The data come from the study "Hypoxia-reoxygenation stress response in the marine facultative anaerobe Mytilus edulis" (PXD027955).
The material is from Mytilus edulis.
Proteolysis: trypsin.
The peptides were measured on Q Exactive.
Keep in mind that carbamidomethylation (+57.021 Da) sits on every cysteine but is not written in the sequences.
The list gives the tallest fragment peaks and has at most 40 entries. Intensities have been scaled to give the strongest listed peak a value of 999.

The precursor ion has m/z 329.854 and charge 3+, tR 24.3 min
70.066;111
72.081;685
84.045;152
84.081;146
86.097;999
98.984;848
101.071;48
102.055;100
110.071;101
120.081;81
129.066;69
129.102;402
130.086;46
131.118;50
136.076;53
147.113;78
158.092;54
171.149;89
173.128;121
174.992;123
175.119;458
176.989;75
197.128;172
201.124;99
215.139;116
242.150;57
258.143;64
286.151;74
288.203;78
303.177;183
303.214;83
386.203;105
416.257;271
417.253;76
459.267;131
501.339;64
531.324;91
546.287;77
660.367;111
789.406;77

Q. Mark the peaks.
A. L/I immonium at 86.097, V immonium at 72.081, y1 at 175.119, E-H2O immonium at 84.045, K-NH3 immonium at 84.081, y5 at 660.367, y6-H2O^2 at 386.203, E immonium at 102.055, y4 at 531.324, a2 at 171.149, y2 at 303.214, y6 at 789.406, y1-NH3 at 158.092

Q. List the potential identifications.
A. VVEEDLKR, 99%

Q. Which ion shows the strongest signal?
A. The signal at m/z 86.097 corresponds to L/I immonium, namely the immonium ion of leucine or isoleucine.

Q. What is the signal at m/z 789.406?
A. The ion y6 accounts for m/z 789.406: the last 6 residues (EEDLKR), charge 1+.

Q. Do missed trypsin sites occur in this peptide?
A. 1 missed: after K7.

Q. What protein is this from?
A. T-complex protein 1 subunit eta (MEDL_37744, A0A8S3SY81), residues 313 to 320 (not unique: other genes encoding it, 2).